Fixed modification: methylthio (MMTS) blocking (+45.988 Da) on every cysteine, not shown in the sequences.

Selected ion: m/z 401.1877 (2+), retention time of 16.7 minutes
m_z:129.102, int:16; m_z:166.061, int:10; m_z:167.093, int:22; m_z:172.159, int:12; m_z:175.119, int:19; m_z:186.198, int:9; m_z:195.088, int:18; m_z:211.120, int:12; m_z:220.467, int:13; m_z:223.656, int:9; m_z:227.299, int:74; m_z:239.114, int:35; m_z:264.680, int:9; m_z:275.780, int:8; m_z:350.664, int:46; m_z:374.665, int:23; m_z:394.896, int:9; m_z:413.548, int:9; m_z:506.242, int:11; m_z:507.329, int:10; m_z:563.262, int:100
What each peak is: 175.119 [y1], 506.242 [y4], 563.262 [y5], 350.664 [y6++], 239.114 [b2], 211.120 [a2], 167.093 [int HG-CO], 195.088 [int HG]
Candidate peptides:
1. THGMAER - confident, 98%
Modified residues: none
Formula: C31H52N12O11S
Calculated monoisotopic mass: 800.3599 Da
Error: +1.2 ppm
Bonds covered: 4 of 6
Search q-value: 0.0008
Residues the ladder does not order: M4-E6

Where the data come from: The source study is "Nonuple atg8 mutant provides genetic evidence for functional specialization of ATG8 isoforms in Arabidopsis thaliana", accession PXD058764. The material is from Arabidopsis thaliana. Conditions of this sample: strain: Col-0; material: seedlings, 7-day-old; extract: streptavidin pull-down of biotinylated proteins, on-bead trypsin digest. The peptides result from digestion with trypsin. Mass spectrometer: Orbitrap Exploris 480. Fragmentation method: HCD.